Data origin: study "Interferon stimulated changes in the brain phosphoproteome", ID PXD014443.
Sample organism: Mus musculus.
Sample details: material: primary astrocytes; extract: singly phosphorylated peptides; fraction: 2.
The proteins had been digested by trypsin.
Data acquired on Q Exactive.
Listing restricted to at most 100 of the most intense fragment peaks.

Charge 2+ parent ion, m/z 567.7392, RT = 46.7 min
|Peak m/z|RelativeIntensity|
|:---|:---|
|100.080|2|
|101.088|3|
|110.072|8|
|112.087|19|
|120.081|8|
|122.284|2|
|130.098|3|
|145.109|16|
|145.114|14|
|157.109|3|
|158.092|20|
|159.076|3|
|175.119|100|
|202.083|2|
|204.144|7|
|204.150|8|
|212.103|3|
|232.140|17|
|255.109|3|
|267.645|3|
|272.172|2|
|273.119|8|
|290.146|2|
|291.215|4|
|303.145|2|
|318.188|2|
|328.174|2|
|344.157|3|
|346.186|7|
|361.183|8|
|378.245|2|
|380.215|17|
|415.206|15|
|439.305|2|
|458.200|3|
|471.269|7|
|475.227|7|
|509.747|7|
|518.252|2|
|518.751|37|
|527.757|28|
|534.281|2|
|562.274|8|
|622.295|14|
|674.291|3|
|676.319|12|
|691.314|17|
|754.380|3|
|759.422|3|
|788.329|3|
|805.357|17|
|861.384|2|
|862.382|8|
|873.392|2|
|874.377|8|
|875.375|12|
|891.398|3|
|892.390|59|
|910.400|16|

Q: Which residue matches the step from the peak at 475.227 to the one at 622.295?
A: For a gap of 147.068, the match is phenylalanine (F), with residue mass 147.068.

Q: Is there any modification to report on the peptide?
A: Yes (an iTRAQ 4-plex tag on the N-terminus and phosphorylation on S3).

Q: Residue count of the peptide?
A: 8 residues long.

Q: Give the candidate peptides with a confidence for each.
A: (+144.10)-SNS(+79.97)FNADR (high, 99%)

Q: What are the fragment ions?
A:
y1	175.119
y2	290.146
y3	361.183
y4	475.227
y5	622.295
b1	232.140
b2	346.186
y1-H2O	157.109
y1-NH3	158.092
y2-NH3	273.119
y3-NH3	344.157
y4-NH3	458.200
y6-H3PO4	691.314
y7-H3PO4	805.357
b2-H2O	328.174
b3-H3PO4	415.206
b4-H3PO4	562.274
b5-H3PO4	676.319
b7-H3PO4	862.382
a1	204.144
a2	318.188
prec-H3PO4^2	518.751
R-NH3 immonium	112.087
F immonium	120.081
intact tag	145.109

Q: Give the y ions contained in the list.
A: y1, y2, y3, y4 and y5.

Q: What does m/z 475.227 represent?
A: m/z: 475.227 | Ion: y4 | Description: the last 4 residues (NADR), charge 1+

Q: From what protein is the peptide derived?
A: Protein TASOR (Tasor, Q69ZR9), residues 337 to 344.